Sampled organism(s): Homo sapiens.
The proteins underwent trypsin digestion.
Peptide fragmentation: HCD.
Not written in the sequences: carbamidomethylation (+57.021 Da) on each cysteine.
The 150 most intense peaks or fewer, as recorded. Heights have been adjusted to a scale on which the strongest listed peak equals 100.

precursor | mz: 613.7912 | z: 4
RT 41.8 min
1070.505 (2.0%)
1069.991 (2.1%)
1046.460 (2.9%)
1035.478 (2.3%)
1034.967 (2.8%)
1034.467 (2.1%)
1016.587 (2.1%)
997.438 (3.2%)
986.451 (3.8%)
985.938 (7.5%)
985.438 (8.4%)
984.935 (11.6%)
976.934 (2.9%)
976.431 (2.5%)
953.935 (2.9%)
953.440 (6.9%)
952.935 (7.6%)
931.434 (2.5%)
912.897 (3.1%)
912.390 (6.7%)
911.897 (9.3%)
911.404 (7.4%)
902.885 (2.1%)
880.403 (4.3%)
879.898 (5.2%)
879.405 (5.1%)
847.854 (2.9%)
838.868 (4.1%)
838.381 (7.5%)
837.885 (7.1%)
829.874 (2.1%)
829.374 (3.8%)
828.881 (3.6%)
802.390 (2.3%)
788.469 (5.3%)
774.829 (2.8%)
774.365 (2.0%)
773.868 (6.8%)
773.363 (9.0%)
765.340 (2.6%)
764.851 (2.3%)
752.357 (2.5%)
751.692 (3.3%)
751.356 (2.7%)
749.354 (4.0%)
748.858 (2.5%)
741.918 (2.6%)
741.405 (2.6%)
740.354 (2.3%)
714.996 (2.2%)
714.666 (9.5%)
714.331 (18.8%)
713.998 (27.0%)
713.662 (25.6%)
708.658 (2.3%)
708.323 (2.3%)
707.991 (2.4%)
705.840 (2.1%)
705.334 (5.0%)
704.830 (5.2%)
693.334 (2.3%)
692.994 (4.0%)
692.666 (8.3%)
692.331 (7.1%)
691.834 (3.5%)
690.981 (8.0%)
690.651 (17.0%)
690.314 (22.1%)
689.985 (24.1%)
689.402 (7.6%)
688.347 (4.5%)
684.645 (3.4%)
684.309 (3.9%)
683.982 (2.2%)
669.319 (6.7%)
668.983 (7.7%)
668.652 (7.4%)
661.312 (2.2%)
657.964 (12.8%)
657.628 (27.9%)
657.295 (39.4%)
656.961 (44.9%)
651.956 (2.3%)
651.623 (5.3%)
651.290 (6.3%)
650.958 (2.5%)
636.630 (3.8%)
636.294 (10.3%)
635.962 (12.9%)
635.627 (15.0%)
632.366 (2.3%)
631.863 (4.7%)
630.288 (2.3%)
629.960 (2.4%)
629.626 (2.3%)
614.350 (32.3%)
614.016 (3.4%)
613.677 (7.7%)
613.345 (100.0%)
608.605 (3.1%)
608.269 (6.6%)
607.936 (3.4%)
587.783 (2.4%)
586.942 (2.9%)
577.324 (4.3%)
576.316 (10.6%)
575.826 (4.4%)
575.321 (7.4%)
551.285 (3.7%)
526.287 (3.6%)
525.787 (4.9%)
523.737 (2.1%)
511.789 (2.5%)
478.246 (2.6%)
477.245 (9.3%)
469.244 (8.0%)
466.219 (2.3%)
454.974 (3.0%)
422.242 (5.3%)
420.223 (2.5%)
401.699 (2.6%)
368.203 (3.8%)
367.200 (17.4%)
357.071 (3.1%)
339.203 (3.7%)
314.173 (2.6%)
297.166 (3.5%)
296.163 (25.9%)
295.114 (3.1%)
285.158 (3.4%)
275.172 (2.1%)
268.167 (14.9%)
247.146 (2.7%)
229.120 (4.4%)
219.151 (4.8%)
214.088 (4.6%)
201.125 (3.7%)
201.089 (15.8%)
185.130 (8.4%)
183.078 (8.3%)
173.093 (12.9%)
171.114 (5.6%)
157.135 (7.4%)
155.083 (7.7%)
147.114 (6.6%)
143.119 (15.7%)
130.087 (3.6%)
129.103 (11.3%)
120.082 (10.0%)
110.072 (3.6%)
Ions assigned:
147.114 → y1 +K
275.172 → y2 +Q
422.242 → y3 +F
551.285 → y4 +E
688.347 → y5 +H
802.390 → y6 +N
401.699 → y6++
931.434 → y7 +E
466.219 → y7++
1046.460 → y8 +D
523.737 → y8++
587.783 → y9++ +K
661.312 → y10++ +F
704.830 → y11++ +S
773.363 → y12++ +H
837.885 → y13++ +E
911.404 → y14++ +M[+15.9949]
607.936 → y14+++
984.935 → y15++ +F
656.961 → y15+++
1034.467 → y16++ +V
689.985 → y16+++
1069.991 → y17++ +A
713.662 → y17+++
751.356 → y18+++ +I
201.089 → b2 +EA
314.173 → b3 +I
129.103 → y1-H2O
130.087 → y1-NH3
764.851 → y12-NH3++
828.881 → y13-H2O++
879.405 → y14-CH4SO++
902.885 → y14-NH3++
952.935 → y15-CH4SO++
976.431 → y15-NH3++
183.078 → b2-H2O
296.163 → b3-H2O
367.200 → b4-H2O
173.093 → a2
143.119 → int(AV-CO)
157.135 → int(AI-CO)
171.114 → int(AV)
185.130 → int(AI)
219.151 → int(VF-CO)
247.146 → int(VF)
295.114 → int(FM[+15.9949])
110.072 → Imm-H
120.082 → Imm-F
297.166 → b3-H2O isotope
368.203 → b4-H2O isotope
608.269 → y14+++ isotope
608.605 → y14+++ 2nd isotope
657.295 → y15+++ isotope
657.628 → y15+++ 2nd isotope
657.964 → y15+++ 3rd isotope
690.314 → y16+++ isotope
690.651 → y16+++ 2nd isotope
690.981 → y16+++ 3rd isotope
705.334 → y11++ isotope
705.840 → y11++ 2nd isotope
713.998 → y17+++ isotope
714.331 → y17+++ 2nd isotope
714.666 → y17+++ 3rd isotope
751.692 → y18+++ isotope
773.868 → y12++ isotope
774.365 → y12++ 2nd isotope
838.381 → y13++ isotope
953.440 → y15-CH4SO++ isotope
953.935 → y15-CH4SO++ 2nd isotope
976.934 → y15-NH3++ isotope
985.438 → y15++ isotope
985.938 → y15++ 2nd isotope
1034.967 → y16++ isotope
Ranked matches: {"EAIAVFM[+15.9949]EHSFKDENHEFQK": "99%"}
Mods: oxidation on M7
Molecular formula: C109H158N28O35S
Precursor mass error: +7.8 ppm
Backbone bonds with an ion: 18 of 19
Protein: Guanylate-binding protein 4 (GBP4, Q96PP9)
Order not shown by the fragments: E1-A2